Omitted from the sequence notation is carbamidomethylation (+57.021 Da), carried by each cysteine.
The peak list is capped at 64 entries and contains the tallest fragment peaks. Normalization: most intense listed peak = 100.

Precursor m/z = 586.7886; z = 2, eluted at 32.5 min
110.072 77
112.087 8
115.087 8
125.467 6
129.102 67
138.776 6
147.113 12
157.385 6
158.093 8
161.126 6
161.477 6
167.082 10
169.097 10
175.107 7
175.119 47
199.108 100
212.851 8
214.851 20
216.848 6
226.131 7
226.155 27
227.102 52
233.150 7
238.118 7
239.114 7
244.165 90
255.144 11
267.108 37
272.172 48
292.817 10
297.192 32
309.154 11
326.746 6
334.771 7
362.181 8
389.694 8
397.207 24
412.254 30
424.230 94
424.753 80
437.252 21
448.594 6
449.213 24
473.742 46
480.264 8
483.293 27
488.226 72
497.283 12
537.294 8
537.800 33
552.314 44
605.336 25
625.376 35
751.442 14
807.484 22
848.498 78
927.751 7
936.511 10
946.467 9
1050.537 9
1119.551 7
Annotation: 147.11 -> y1; 244.17 -> y2; 412.25 -> y4; 483.29 -> y5; 389.69 -> y7^2; 946.47 -> y9; 473.74 -> y9^2; 227.10 -> b2; 129.10 -> y1-H2O; 226.16 -> y2-H2O; 297.19 -> y3-H2O; 552.31 -> y6-H3PO4; 751.44 -> y8-H3PO4; 848.50 -> y9-H3PO4; 424.75 -> y9-H3PO4^2; 199.11 -> a2; 537.80 -> prec-H3PO4^2; 169.10 -> int. PA
Call: PEPAKS[Phospho]APAPK [99%]
PTMs: phosphorylation on S6
Molecular formula: C49H82N13O18P
Theoretical neutral mass: 1171.5638 Da
Error: -1.0 ppm
Intensity explained: 49%
Cleavages seen: 6 of 10
Order not shown by the fragments: P1-E2, P3-A4, K5-S6, P8-A9

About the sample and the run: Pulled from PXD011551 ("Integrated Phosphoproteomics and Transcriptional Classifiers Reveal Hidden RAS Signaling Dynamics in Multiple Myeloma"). Sample origin: Homo sapiens. Sample conditions: health: multiple myeloma; strain: MM.1S; extract: phosphopeptide enrichment (Fe3+-IMAC). Digest: trypsin. Setup: Q Exactive Plus, HCD.